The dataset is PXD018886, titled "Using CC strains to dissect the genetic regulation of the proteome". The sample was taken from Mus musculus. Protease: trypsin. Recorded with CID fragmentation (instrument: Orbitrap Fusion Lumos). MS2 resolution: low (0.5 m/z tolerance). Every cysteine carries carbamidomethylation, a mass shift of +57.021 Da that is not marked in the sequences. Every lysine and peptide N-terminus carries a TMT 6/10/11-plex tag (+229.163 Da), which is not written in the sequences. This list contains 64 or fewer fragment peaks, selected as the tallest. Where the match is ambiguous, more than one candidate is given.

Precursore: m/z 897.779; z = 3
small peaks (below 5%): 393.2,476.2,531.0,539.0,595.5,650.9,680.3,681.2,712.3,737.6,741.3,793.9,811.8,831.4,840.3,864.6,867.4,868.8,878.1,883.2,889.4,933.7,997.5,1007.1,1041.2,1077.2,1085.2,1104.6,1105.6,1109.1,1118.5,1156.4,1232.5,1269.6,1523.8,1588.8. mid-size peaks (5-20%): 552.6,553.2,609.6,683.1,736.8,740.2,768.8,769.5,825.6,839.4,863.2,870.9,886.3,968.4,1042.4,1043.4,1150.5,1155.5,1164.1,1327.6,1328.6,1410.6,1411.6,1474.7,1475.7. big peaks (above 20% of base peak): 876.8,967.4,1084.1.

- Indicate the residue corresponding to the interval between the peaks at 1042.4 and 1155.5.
  Here the gap is 113.1, a match for leucine or isoleucine (L/I) with its residue mass of 113.1.

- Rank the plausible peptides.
  YPSYVQHIM[+15.9949]GDIFSQGFGPFR (prob. 0.99)

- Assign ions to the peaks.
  {"967.4": "b_6+", "609.6": "b_8++", "683.1": "b_9++", "968.4": "b_6+ isotope", "825.6": "b_12++", "552.6": "b_7++", "1150.5": "y_20++", "1327.6": "y_12+", "863.2": "y_15++", "1328.6": "y_12+ isotope", "768.8": "b_11++", "1474.7": "y_13+", "740.2": "b_4+", "1042.4": "y_9+", "1155.5": "y_10+", "839.4": "b_5+", "680.3": "y_6+", "393.2": "b_1+", "1156.4": "y_10+ isotope", "476.2": "y_4+", "1104.6": "b_7+", "741.3": "b_4+ isotope", "712.3": "a_4+", "1105.6": "b_7+ isotope"}

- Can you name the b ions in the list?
  b1, b4, b5, b6, b7, b8, b9, b11 and b12.

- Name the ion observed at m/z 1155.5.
  The signal at m/z 1155.5 corresponds to y_10+, namely the last 10 residues (IFSQGFGPFR), charge 1+.

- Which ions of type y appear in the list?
  y4, y6, y9, y10, y12, y13, y15 and y20.